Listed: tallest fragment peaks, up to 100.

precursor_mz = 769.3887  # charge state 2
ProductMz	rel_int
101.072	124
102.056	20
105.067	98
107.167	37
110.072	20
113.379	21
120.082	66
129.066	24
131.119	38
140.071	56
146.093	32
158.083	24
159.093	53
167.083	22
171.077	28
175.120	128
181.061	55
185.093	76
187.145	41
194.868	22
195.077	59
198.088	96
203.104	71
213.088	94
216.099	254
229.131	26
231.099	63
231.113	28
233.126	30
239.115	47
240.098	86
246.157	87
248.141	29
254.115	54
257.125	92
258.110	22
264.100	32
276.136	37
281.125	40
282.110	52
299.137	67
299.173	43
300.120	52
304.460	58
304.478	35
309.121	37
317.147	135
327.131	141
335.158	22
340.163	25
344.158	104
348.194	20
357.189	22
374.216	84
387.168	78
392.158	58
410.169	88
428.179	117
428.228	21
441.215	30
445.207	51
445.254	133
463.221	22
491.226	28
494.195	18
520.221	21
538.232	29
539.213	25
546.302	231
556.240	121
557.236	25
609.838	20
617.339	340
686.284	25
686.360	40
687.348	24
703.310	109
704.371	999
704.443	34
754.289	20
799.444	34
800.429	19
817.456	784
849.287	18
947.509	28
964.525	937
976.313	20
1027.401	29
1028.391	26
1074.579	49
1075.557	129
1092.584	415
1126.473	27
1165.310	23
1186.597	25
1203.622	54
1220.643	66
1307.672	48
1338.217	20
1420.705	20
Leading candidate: ETSQQFLSATAQAR
Posterior probability: 0.75
Observed mass: 1536.763 Da
Peak annotations: y1 +R 175.120; y2 +A 246.157; y3 +Q 374.216; y4 +A 445.254; y5 +T 546.302; y6 +A 617.339; y7 +S 704.371; y8 +L 817.456; y9 +F 964.525; y10 +Q 1092.584; y11 +Q 1220.643; y12 +S 1307.672; b2 +ET 231.099; y2-NH3 229.131; y3-NH3 357.189; y4-NH3 428.228; y7-H2O 686.360; y7-NH3 687.348; y8-H2O 799.444; y8-NH3 800.429; y10-H2O 1074.579; y10-NH3 1075.557; y11-NH3 1203.622; b2-H2O 213.088; b3-H2O 300.120; b4-H2O 428.179; b5-H2O 556.240; b6-H2O 703.310; a1 102.056; a2 203.104; SQ-H2O internal 198.088; SQ internal 216.099; QF-CO internal 248.141; QQ internal 257.125; QF internal 276.136; TSQ-H2O internal 299.137; TSQ internal 317.147; SQQ internal 344.158; FLS internal 348.194; TSQQ internal 445.207; SQQF internal 491.226; imm. Q 101.072; imm. F 120.082

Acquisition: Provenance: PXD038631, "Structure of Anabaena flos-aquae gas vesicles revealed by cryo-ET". Sample source (organism): Dolichospermum flos-aquae 04-10. Sample conditions: material: purified gas vesicles; treatment: cross-linker DSSO. Digestion enzyme: trypsin. Note that the data were acquired on Q Exactive HF with HCD fragmentation.